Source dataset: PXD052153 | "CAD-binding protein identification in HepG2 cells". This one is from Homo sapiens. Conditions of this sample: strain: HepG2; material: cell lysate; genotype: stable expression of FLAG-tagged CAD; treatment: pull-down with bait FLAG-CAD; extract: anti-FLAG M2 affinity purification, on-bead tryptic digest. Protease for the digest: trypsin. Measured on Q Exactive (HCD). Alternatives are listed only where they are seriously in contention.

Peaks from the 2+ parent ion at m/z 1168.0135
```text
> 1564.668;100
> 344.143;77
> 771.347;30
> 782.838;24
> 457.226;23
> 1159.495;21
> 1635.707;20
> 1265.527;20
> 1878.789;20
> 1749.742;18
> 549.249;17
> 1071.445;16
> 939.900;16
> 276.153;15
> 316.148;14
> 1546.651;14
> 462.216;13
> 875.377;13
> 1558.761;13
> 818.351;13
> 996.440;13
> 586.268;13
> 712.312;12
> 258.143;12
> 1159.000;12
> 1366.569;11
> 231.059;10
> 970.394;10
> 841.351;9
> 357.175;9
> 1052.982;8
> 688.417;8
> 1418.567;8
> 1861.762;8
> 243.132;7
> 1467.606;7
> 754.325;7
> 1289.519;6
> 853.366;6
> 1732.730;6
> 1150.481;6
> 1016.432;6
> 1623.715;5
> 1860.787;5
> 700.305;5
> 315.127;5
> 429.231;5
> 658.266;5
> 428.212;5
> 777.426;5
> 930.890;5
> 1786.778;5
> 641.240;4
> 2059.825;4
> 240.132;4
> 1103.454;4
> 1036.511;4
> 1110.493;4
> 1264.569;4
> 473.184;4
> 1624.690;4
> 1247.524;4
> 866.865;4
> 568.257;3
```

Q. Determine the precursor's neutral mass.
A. Multiplying (m/z − 1.00728) by 2 gives a neutral mass of 2334.012 Da.

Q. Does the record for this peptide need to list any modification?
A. Yes, the peptide is modified: carbamidomethylation on H11.

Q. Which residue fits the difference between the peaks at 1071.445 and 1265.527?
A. A gap of 194.082 fits histidine (H) with carbamidomethylation, residue mass 194.080.

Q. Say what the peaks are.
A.
mz,ion
231.059,b2
243.132,internal IE
258.143,y2-18
276.153,y2
315.127,internal ENA
316.148,a3
344.143,b3
357.175,internal IEN
428.212,internal IENA
429.231,a4
457.226,b4
462.216,y4
549.249,y5
568.257,b5-18
586.268,b5
700.305,b6
712.312,y6
754.325,b7-17
771.347,b7
782.838,y13^2
818.351,y14^2
841.351,y7
866.865,y15-17^2
875.377,y15^2
930.890,y16-18^2
939.900,y16^2
970.394,y8
996.440,y17^2
1052.982,y18^2
1071.445,y9
1110.493,y19^2
1159.000,precursor-18^2
1159.495,precursor-17^2
1264.569,b11
1265.527,y10
1366.569,y11
1467.606,y12
1546.651,y13-18
1564.668,y13
1623.715,b14
1635.707,y14
1732.730,y15-17
1749.742,y15
1786.778,b15
1860.787,y16-18
1861.762,y16-17
1878.789,y16

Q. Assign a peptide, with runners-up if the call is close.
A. DDIIENAPTTH[+57.0215]TEEYSGEEK [highly likely, 90%]

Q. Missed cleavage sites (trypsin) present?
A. None.